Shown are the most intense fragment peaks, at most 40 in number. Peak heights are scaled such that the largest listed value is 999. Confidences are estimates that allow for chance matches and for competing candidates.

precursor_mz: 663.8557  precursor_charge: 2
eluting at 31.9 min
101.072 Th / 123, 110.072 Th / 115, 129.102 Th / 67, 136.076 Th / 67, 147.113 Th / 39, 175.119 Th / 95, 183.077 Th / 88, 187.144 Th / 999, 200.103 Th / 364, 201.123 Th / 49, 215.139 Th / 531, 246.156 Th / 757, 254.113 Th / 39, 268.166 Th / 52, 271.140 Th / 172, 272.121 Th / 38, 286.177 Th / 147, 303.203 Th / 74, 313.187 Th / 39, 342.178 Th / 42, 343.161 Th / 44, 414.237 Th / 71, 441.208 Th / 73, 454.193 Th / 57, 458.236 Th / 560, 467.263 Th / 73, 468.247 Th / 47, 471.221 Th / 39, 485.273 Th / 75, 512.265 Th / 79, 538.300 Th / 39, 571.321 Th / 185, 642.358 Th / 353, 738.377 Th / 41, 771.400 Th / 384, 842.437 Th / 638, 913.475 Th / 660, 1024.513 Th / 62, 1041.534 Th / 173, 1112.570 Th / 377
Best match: TIAQAAEAIPDAR
Probability correct: 0.99
Could also be: n/a
PTMs: none
Error: +2.2 ppm
Intensity explained: 92%
Bond coverage: 10 of 12
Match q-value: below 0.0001
Organism: Photorhabdus laumondii
Labelled peaks:
* 101.072 = imm(Q)
* 175.119 = y1+
* 187.144 = a2+
* 200.103 = internal AQ
* 215.139 = b2+
* 246.156 = y2+
* 254.113 = internal AAE-H2O
* 268.166 = b3-H2O+
* 271.140 = internal AQA
* 272.121 = internal AAE
* 286.177 = b3+
* 313.187 = internal IAQ
* 342.178 = internal AQAA
* 343.161 = internal AAEA
* 414.237 = b4+
* 441.208 = y4-NH3+
* 458.236 = y4+
* 467.263 = b5-H2O+
* 468.247 = b5-NH3+
* 485.273 = b5+
* 512.265 = y10-H2O++
* 538.300 = b6-H2O+
* 571.321 = y5+
* 642.358 = y6+
* 738.377 = b8-H2O+
* 771.400 = y7+
* 842.437 = y8+
* 913.475 = y9+
* 1024.513 = y10-NH3+
* 1041.534 = y10+
* 1112.570 = y11+

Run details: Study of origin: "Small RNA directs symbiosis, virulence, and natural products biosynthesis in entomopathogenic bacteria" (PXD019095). The sample is from Photorhabdus laumondii. enzyme=trypsin. These spectra were measured on Q Exactive.